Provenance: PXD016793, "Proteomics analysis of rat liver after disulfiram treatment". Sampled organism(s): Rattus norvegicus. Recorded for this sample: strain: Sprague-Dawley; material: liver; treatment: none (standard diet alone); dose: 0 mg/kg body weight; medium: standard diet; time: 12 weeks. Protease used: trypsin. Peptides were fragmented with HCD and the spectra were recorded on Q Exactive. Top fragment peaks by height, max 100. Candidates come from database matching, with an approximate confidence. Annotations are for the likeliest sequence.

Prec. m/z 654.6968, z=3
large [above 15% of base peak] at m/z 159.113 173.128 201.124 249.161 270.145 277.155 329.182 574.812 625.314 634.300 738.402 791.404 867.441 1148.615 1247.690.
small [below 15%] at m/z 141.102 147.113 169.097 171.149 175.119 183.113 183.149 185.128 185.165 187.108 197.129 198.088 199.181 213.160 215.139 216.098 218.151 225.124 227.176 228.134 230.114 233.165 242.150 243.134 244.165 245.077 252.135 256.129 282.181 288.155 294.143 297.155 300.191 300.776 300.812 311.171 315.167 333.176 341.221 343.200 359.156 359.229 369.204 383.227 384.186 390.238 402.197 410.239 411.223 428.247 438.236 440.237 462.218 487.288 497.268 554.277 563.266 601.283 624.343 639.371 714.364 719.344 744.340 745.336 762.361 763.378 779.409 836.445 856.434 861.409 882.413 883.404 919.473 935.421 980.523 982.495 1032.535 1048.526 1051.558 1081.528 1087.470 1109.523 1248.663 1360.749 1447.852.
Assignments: 173.128 is a2, 175.119 is y1, 183.113 is b2-18, 201.124 is b2, 270.145 is b3-18, 282.181 is int(PAL), 288.155 is b3, 297.155 is int(SVQ-18), 300.191 is int(SIV), 311.171 is int(QSI-18), 315.167 is int(SVQ), 329.182 is int(QSI), 369.204 is y2, 402.197 is int(SSVQ), 411.223 is int(PALE), 428.247 is int(VQSI), 440.237 is y3, 497.268 is b5-18, 554.277 is y4, 574.812 is y10^2, 624.343 is y11^2, 625.314 is y5, 738.402 is y6, 867.441 is y7, 980.523 is y8, 1051.558 is y9, 1148.615 is y10, 1247.690 is y11, 1360.749 is y12
Matches:
1. ISSVQSIVPALEIANAH[Carbamidomethyl]R, probability 90%
Elemental formula: C85H144N26O27
Intensity explained: 46%
Backbone bonds with an ion: 14 of 17
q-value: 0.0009
Measured neutral mass: 1961.069 Da
Order not fixed by the main ion series: I1-S2, V4-S6